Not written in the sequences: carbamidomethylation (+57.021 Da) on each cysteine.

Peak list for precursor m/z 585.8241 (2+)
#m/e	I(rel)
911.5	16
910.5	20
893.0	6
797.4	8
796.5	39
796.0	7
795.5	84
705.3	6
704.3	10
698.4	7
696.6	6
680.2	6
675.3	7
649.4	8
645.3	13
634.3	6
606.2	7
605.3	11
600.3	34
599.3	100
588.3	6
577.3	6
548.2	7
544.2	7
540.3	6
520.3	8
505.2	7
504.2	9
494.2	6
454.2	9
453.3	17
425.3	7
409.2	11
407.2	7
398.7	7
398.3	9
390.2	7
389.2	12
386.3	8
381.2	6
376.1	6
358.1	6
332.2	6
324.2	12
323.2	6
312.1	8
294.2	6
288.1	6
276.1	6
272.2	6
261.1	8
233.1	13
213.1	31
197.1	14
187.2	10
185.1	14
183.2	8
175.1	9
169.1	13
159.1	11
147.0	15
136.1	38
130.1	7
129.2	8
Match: YPDPVPILEK
Conf.: high, 99%
PTMs: none
Calculated mass: 1169.6332 Da
Matched intensity: 41%
Bonds covered: 8 of 9
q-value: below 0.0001
Source protein: IMP dehydrogenase (Tery_3304, Q10ZB4)
Location: 84-93
Species: Trichodesmium erythraeum
Precursor neutral mass: 1169.634 Da
Stretches of unproven order: P6-I7
Identified fragments:
147.0	y1
233.1	a2
261.1	b2
276.1	y2
358.1	b3-18
376.1	b3
389.2	y3
398.3	y7^2
504.2	y9^2
544.2	a5
599.3	y5
600.3	y5 13C
698.4	y6
795.5	y7
910.5	y8

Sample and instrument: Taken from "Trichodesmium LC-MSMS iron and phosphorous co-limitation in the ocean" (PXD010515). The sample material stems from Trichodesmium erythraeum IMS101. Sample details: strain: IMS101. For digestion, trypsin was used. Acquired on Orbitrap Fusion. Fragment masses are of low resolution, good to about 0.5 m/z.